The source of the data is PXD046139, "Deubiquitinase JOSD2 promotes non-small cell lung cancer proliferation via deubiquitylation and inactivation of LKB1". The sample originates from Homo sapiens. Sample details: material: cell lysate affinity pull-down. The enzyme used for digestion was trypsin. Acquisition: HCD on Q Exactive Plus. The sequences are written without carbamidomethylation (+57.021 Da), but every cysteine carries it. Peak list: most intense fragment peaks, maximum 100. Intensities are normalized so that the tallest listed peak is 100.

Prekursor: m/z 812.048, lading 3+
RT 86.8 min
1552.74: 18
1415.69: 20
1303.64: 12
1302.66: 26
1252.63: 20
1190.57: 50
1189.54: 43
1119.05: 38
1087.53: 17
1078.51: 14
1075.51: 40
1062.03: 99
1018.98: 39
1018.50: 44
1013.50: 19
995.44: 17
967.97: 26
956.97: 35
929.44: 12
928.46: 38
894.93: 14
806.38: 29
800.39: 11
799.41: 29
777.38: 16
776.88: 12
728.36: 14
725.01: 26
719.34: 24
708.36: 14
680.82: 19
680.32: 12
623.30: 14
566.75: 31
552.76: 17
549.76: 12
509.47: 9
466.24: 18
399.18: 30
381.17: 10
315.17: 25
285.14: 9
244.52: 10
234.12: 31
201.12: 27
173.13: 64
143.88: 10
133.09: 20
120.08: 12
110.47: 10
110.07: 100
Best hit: NFHTFSFGGHLNFEAYVQYR
Probability: 0.99
Mods: none; Share of listed intensity explained: 50%; Cleavages seen: 12 of 19; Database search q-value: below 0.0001; Protein match: A-kinase anchor protein 17A (AKAP17A, Q02040)
Fragment ions: imm. H at 110.07, imm. F at 120.08, a2 at 234.12, FH internal at 285.14, b3-H2O at 381.17, b3 at 399.18, y3 at 466.24, b10^2 at 566.75, b11^2 at 623.30, b12^2 at 680.32, b12^2 iso1 at 680.82, y18^3 at 725.01, y5 at 728.36, y13^2 at 777.38, y6 at 799.41, prec-NH3^3 at 806.38, y7 at 928.46, y16^2 at 967.97, b9 at 995.44, y17^2 at 1018.50, y8 at 1075.51, y18-NH3^2 at 1078.51, y9 at 1189.54, y10 at 1302.66